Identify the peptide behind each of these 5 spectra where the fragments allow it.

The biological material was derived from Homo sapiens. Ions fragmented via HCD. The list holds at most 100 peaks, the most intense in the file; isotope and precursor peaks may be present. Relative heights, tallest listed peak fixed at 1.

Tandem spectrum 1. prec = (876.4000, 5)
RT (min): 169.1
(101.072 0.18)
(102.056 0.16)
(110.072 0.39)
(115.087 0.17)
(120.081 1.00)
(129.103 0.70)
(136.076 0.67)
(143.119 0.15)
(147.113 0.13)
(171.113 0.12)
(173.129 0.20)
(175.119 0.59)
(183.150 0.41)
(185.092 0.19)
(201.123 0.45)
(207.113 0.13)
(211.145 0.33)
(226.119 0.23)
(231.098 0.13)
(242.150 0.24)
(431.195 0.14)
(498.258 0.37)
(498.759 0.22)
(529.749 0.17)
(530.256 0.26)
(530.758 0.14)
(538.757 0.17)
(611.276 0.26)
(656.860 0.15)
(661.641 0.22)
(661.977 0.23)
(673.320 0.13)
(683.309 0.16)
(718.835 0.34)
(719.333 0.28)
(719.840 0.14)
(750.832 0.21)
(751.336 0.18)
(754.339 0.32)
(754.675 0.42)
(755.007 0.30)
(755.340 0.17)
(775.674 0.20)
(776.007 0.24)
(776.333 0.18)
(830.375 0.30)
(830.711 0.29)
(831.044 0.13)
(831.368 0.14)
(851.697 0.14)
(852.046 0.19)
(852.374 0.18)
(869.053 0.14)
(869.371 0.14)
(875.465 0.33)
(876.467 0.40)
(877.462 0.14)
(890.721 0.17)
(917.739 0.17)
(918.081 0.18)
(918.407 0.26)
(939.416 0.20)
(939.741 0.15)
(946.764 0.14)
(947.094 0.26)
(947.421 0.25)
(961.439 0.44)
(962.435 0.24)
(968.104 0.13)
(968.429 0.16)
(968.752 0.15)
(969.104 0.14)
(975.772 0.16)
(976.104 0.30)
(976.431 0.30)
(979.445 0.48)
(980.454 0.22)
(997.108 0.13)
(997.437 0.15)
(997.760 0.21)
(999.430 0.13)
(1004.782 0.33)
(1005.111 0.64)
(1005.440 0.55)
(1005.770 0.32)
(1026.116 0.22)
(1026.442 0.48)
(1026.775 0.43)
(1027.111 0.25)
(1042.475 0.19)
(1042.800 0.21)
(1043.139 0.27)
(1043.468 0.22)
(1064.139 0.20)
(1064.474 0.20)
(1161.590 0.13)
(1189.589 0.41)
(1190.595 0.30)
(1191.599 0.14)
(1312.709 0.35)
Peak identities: y1 at 175.119; y8^2 at 530.256; y11^2 at 750.832; y17^3 at 775.674; y19^3 at 851.697; y22^3 at 968.104; y23^3 at 997.108; y24^3 at 1026.116; b6 at 611.276; b10 at 979.445; b11^2 at 538.757; b12 at 1189.589; y8-NH3 at 1042.475; y8-CH4SO^2 at 498.258; y11-CH4SO^2 at 718.835; b3-H2O at 226.119; b10-H2O at 961.439; b11-H2O^2 at 529.749; a12 at 1161.590; Q immonium at 101.072; E immonium at 102.056; H immonium at 110.072; F immonium at 120.081; Y immonium at 136.076; y8-CH4SO^2 isotope at 498.759; y8^2 isotope at 530.758; y11-CH4SO^2 isotope at 719.333; y11-CH4SO^2 2nd isotope at 719.840; y11^2 isotope at 751.336; y17^3 isotope at 776.007; b10-H2O isotope at 962.435; b10 isotope at 980.454; y23^3 isotope at 997.437; y24^3 isotope at 1026.442; y24^3 2nd isotope at 1026.775; y24^3 3rd isotope at 1027.111; b12 isotope at 1190.595; b12 2nd isotope at 1191.599
Proposed peptides: {"GSVTEHPSPSPLLSSSFDLDYDFQRDYYDRM(ox)YSYPAR": "90%"}
Theoretical neutral mass: 4376.9597 Da
Error: +0.9 ppm

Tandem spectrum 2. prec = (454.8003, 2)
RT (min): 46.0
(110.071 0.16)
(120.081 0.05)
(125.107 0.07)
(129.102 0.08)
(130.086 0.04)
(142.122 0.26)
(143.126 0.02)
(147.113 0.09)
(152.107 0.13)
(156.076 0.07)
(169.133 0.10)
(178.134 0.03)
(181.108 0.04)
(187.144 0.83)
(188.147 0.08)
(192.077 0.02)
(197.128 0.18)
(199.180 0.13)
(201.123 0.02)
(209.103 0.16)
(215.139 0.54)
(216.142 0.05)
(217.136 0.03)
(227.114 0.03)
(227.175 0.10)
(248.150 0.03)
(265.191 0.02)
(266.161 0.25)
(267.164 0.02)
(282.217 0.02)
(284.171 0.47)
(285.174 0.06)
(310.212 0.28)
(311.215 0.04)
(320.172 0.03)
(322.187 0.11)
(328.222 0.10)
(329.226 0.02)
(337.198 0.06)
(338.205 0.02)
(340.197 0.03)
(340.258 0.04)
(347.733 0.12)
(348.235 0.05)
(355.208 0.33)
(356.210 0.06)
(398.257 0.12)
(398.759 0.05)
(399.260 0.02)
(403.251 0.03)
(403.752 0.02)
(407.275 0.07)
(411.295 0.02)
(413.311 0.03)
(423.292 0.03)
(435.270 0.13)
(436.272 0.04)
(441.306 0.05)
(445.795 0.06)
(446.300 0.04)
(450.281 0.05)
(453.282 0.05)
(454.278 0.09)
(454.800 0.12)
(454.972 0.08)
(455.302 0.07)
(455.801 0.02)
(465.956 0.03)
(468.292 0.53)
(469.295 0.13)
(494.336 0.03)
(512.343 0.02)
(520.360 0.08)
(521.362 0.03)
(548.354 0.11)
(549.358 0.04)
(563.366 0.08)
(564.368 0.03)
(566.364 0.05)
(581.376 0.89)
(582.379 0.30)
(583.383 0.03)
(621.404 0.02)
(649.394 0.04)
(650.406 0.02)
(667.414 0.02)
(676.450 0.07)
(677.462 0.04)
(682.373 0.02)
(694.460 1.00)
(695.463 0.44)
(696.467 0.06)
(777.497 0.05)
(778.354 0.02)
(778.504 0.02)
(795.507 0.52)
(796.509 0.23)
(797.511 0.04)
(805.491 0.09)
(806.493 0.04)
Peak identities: y1 at 147.113; y2 at 284.171; y3 at 355.208; y4 at 468.292; y5 at 581.376; y6 at 694.460; y6^2 at 347.733; y7 at 795.507; y7^2 at 398.257; b2 at 215.139; b3 at 328.222; b4 at 441.306; y1-H2O at 129.102; y1-NH3 at 130.086; y2-H2O at 266.161; y3-H2O at 337.198; y4-H2O at 450.281; y7-H2O at 777.497; b2-H2O at 197.128; b3-H2O at 310.212; b4-H2O at 423.292; a2 at 187.144; a4 at 413.311; p-H2O^2 at 445.795; p^2 at 454.800; int AH-CO at 181.108; int IL-CO at 199.180; int AH at 209.103; int IL at 227.175; int LAH at 322.187; int ILL at 340.258; int ILLA at 411.295; int LLAH at 435.270; H immonium at 110.071; a2 isotope at 188.147; b2 isotope at 216.142; y2-H2O isotope at 267.164; y2 isotope at 285.174; b3-H2O isotope at 311.215; b3 isotope at 329.226; y3-H2O isotope at 338.205; y6^2 isotope at 348.235; y3 isotope at 356.210; y7^2 isotope at 398.759; y7^2 2nd isotope at 399.260; int LLAH isotope at 436.272; p-H2O^2 isotope at 446.300; p^2 isotope at 455.302; p^2 2nd isotope at 455.801; y4 isotope at 469.295; y5 isotope at 582.379; y5 2nd isotope at 583.383; y6 isotope at 695.463; y6 2nd isotope at 696.467; y7-H2O isotope at 778.504; y7 isotope at 796.509; y7 2nd isotope at 797.511
Proposed peptides: {"LTILLAHK": "80%", "LTIILAHK": "15%"}

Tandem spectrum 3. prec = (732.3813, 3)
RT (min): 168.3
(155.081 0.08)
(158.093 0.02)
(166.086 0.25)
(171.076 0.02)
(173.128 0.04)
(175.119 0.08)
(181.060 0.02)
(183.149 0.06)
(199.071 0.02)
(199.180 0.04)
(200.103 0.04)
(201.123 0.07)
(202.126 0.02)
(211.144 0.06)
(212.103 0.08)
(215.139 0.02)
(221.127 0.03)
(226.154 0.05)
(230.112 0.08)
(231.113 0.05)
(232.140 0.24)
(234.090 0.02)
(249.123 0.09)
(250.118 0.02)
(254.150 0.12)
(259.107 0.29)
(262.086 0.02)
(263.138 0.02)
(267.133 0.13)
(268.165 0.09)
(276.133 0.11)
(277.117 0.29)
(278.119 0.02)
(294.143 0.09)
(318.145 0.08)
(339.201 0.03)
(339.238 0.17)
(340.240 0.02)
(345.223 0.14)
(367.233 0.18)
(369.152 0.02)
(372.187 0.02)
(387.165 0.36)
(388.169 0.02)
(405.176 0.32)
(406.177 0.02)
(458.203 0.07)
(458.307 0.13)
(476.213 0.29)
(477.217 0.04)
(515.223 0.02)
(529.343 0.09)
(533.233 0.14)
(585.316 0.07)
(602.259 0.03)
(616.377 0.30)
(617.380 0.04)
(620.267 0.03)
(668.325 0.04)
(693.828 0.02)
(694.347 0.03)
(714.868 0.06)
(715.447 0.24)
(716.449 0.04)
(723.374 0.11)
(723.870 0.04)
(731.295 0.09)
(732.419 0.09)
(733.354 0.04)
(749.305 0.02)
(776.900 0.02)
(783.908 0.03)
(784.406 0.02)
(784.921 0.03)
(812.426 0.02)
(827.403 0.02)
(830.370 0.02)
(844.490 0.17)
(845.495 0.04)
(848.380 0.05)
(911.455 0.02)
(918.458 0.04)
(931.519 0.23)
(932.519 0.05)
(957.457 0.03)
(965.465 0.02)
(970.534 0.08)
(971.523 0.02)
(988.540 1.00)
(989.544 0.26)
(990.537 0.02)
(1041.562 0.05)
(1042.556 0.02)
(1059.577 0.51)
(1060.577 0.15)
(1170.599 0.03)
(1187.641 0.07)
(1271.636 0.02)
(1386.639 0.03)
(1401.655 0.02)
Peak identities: y1 at 175.119; y2 at 232.140; y3 at 345.223; y4 at 458.307; y5 at 529.343; y6 at 616.377; y7 at 715.447; y8 at 844.490; y9 at 931.519; y10 at 988.540; y11 at 1059.577; y12 at 1187.641; y1-NH3 at 158.093; y10-H2O at 970.534; y10-NH3 at 971.523; y11-H2O at 1041.562; y12-NH3 at 1170.599; y12-H2O^2 at 585.316; b6-NH3^2 at 372.187; a2 at 201.123; int QA at 200.103; int TQ-H2O at 212.103; int FT-CO at 221.127; int TQ at 230.112; int FT-H2O at 231.113; int FT at 249.123; a2 isotope at 202.126; y6 isotope at 617.380; y7 isotope at 716.449; y8 isotope at 845.495; y9 isotope at 932.519; y10 isotope at 989.544; y11-H2O isotope at 1042.556; y11 isotope at 1060.577
Proposed peptides: {"IDN(deam)IFRFTQAGSEVSALLGR": "75%", "IDNIFRFTQAGSEVSALLGR with an M+1 precursor": "10%"}

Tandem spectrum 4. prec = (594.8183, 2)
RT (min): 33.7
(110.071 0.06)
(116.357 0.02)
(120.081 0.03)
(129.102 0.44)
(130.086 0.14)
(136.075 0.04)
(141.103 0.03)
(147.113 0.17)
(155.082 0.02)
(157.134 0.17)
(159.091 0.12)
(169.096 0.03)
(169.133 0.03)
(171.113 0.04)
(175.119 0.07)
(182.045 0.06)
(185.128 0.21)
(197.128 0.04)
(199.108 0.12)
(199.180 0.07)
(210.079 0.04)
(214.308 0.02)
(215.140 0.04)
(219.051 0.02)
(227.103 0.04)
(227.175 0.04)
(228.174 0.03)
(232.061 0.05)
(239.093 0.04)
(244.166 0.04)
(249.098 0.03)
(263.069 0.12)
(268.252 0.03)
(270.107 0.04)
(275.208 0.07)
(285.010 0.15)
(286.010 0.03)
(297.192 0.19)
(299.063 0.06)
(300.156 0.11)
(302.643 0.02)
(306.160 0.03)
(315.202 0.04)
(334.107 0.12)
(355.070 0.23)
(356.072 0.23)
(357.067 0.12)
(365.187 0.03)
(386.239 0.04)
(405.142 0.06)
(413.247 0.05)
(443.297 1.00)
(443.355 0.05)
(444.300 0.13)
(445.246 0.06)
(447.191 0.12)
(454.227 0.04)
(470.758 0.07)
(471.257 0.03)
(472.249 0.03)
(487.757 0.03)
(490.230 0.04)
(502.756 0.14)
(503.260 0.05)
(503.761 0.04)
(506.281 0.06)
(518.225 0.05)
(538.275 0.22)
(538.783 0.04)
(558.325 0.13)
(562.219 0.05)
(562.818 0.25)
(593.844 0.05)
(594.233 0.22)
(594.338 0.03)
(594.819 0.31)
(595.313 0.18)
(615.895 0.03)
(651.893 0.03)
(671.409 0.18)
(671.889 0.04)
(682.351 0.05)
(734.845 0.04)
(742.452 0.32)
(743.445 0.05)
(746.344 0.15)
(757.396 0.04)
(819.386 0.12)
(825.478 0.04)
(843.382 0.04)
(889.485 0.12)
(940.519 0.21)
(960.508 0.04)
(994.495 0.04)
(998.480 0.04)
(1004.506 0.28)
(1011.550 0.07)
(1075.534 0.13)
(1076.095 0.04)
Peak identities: y1 at 147.113; y2 at 275.208; y4 at 443.297; y5 at 558.325; y6 at 671.409; y7 at 742.452; y8 at 889.485; y8^2 at 445.246; y9 at 1004.506; y9^2 at 502.756; y10 at 1075.534; y10^2 at 538.275; b2 at 185.128; b3 at 300.156; b4 at 447.191; b5 at 518.225; b7 at 746.344; b8 at 843.382; y1-H2O at 129.102; y1-NH3 at 130.086; y8-CH4SO at 825.478; y8-CH4SO^2 at 413.247; y9-CH4SO^2 at 470.758; y10-CH4SO at 1011.550; y10-CH4SO^2 at 506.281; b5-CH4SO at 454.227; a2 at 157.134; a5 at 490.230; p-CH4SO^2 at 562.818; p^2 at 594.819; int PA-CO at 141.103; int PA at 169.096; int DM(ox) at 263.069; int PAK at 297.192; int ADM(ox) at 334.107; int ADM(ox)A at 405.142; y4 isotope at 444.300; y9-CH4SO^2 isotope at 471.257; y9^2 isotope at 503.260; y9^2 2nd isotope at 503.761
Proposed peptides: {"IADM(ox)ALDPAKK": "99%"}
Theoretical neutral mass: 1187.6220 Da
Error: +0.0 ppm

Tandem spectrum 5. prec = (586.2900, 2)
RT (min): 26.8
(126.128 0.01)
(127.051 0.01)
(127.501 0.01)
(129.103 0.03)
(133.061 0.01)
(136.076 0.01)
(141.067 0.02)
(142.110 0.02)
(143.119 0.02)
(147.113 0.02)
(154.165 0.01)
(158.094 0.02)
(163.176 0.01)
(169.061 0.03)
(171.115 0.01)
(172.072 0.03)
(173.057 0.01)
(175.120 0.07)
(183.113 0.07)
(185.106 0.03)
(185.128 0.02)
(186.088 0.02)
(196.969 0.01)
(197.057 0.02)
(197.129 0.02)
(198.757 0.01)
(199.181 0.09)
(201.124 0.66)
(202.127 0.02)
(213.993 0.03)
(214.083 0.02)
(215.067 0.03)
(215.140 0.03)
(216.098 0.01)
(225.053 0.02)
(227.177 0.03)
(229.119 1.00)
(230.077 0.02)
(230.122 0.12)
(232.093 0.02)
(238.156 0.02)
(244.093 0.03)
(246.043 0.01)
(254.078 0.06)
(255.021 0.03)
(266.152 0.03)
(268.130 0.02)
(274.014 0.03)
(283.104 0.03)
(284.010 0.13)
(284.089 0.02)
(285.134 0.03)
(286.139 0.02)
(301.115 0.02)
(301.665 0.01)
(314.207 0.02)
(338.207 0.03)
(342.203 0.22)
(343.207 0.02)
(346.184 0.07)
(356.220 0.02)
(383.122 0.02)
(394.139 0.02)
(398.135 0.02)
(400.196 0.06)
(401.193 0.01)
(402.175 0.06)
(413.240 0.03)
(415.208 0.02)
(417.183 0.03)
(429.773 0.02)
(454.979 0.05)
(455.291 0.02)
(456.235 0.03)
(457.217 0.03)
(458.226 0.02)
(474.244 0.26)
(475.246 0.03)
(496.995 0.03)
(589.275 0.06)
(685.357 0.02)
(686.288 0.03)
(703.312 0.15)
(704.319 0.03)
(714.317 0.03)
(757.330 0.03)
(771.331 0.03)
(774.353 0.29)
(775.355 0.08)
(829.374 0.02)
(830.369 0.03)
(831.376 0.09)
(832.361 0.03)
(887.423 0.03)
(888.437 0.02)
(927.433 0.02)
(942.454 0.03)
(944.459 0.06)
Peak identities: y1 at 175.120; y3 at 346.184; y4 at 474.244; y5 at 589.275; y6 at 703.312; y7 at 774.353; y1-NH3 at 158.094; y4-H2O at 456.235; y4-NH3 at 457.217; y6-NH3 at 686.288; y7-NH3 at 757.330; int AND at 301.115; y4 isotope at 475.246; y6 isotope at 704.319; y7 isotope at 775.355
Proposed peptides: {"(ac)-EILANDQGNR": "50%", "(ac)-EIIANDQGNR": "50%"}